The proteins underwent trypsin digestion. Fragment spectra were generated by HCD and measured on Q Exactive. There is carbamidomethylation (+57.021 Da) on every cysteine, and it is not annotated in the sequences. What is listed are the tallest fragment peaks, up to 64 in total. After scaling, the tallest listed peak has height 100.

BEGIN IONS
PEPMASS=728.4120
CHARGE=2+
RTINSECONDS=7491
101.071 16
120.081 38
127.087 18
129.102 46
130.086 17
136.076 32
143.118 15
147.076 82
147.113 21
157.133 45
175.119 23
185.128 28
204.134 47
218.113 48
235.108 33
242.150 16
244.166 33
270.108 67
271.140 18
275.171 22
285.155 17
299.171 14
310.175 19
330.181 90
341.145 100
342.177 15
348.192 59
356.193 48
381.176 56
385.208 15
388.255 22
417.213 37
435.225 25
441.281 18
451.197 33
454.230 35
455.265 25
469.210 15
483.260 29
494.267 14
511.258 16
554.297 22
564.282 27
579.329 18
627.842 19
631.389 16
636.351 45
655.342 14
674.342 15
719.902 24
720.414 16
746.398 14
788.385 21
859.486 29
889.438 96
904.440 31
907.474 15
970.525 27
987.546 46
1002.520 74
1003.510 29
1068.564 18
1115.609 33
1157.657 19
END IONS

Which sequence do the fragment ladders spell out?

With m/z 728.4120 and charge 2+, the precursor has a neutral mass of 1454.809 Da.

We read the y series from the C-terminus, starting from water plus a proton (19.018):
y1 147.113: +128.095 = K
y2 204.134: +57.021 = G
y3 275.171: +71.037 = A
y4 388.255: +113.084 = L/I
y(n) 746.398: +358.143 = a gap (residues unknown)
y(n) 859.486: +113.088 = L/I
y(n) 987.546: +128.060 = Q
y(n) 1157.657: +170.111 = possibly A + V, or G + L/I (order not shown)
Beyond the last y ion, up to the whole peptide (MH+): 298.16 = a gap (residues unknown)

b ions read from the N-terminal end; the starting point is a proton (1.007):
b2 185.128: +184.121 = possibly A + L/I (order not shown)
b3 299.171: +114.043 = N
b4 356.193: +57.022 = G
b(n) 1068.564: +712.371 = a gap (residues unknown)

Between the cleavages of b 356.193 and y 987.546, by the precursor mass: 113.09 = L/I

Partial sequence: [184.121 Da]NGLQL[358.143 Da]LAGK. Mass does not tell L from I, so L stands for either.

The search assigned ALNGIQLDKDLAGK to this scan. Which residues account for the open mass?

The gap of 184.121 is AL, calculated 184.121.
The gap of 358.143 is DKD, calculated 358.149.
Its calculated mass is 1454.809 Da, and the precursor gives 1454.809.

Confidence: 0.99
Peak identities: 147.113 [y1 +K], 204.134 [y2 +G], 275.171 [y3 +A], 388.255 [y4 +L], 746.398 [y7 +DKD], 859.486 [y8 +L], 987.546 [y9 +Q], 1157.657 [y11 +GI], 579.329 [y11++], 636.351 [y12++ +N], 185.128 [b2 +AL], 299.171 [b3 +N], 356.193 [b4 +G], 1068.564 [b10], 129.102 [y1-H2O], 130.086 [y1-NH3], 970.525 [y9-NH3], 627.842 [y12-NH3++], 157.133 [a2], 719.902 [parent-NH3++], 242.150 [internal-LAG], 285.155 [internal-LNG], 101.071 [imm(Q)]
Looks chimeric with: AAAGALITNTNSQPK, charge 2, m/z 728.89; its peaks: 244.166 [y2], 271.140 [b4], 342.177 [b5], 674.342 [y6], 788.385 [y7], 889.438 [y8], 1002.520 [y9], 1115.609 [y10]